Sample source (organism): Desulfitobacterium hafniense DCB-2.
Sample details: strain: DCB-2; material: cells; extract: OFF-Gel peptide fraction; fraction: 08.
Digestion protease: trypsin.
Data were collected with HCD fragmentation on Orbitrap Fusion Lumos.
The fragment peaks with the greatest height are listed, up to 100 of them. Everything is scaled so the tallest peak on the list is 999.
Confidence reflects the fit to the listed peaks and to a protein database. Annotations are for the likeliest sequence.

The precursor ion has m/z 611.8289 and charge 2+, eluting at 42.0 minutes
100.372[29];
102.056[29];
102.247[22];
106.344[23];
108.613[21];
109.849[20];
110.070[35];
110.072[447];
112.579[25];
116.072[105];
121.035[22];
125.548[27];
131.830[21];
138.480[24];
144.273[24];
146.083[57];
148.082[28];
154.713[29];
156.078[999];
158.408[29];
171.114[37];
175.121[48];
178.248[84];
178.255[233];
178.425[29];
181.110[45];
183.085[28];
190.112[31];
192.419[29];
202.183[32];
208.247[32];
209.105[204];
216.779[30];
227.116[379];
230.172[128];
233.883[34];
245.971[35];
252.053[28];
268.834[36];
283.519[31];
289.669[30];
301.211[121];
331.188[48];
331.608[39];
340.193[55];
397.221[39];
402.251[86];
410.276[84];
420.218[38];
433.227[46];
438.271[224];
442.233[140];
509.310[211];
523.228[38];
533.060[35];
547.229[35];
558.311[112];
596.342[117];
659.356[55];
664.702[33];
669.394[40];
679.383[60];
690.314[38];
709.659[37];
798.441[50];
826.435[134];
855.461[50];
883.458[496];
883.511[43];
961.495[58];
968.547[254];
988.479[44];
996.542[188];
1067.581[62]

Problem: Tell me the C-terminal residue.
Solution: That is histidine (H).

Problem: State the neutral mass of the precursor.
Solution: Result 1221.643 Da; calc: (m/z − 1.00728) × 2.

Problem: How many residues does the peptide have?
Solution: 10 residues.

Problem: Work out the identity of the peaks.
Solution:
156.078 → y1
227.116 → y2
397.221 → y4
301.211 → b1
438.271 → b2
509.310 → b3
596.342 → b4
826.435 → b6
883.458 → b7
442.233 → b7^2
996.542 → b8
1067.581 → b9
209.105 → y2-H2O
679.383 → b5-H2O
340.193 → b5-H2O^2
433.227 → b7-H2O^2
410.276 → a2
798.441 → a6
855.461 → a7
968.547 → a8
171.114 → internal-GI
102.056 → imm E
110.072 → imm H
230.172 → cleaved tag

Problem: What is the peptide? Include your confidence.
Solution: [TMT6plex]-AHASTEGIAH 99%

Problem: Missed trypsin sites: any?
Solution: No site was missed.

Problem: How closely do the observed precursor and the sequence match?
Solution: Calc. m/z 611.8225, error +10.4 ppm.